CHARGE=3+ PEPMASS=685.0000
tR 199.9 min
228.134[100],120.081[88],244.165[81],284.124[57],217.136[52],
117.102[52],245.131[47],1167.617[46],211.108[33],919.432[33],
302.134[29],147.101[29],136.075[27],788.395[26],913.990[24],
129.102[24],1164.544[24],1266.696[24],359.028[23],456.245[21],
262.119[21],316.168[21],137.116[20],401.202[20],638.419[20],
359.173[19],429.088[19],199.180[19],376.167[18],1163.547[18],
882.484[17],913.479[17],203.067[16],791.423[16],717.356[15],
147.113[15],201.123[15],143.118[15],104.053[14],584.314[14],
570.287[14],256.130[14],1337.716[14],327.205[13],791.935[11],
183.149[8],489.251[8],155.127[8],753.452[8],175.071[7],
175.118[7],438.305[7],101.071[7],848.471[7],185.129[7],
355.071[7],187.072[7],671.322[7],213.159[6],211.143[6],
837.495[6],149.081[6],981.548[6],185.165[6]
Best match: DSVVLNFNPFMAFNPDPK with an M+1 precursor
Est. probability: 75%
Alternative assignments: DSVVLN(deam)FNPFMAFNPDPK, 5%; DSVVLNFN(deam)PFMAFNPDPK, 5%
Source protein: Carnitine O-palmitoyltransferase 2, mitochondrial (CPT2, P23786)
Position in protein: 125-142
Species: Homo sapiens
Neutral mass: 2051.978 Da (M+1 peak)
Annotated peaks (best match):
104.053 → M immonium
120.081 → F immonium
129.102 → y1-18
147.113 → y1
175.071 → a2
203.067 → b2
244.165 → y2
284.124 → b3-18
302.134 → b3
327.205 → internal-VLN
359.173 → internal-FNP
376.167 → internal-PFM
401.202 → b4
456.245 → y4
570.287 → y5
717.356 → y6
788.395 → y7
919.432 → y8
1163.547 → y10
1164.544 → y10+i

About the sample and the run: Organism: Homo sapiens. Conditions of this sample: material: prostate tissue, formalin-fixed paraffin-embedded; method: Super-SILAC spike-in standard, SAX fractionation, Q Exactive; extract: whole cell protein extract, FASP digest. Proteins were proteolysed with trypsin. Frag. method: HCD.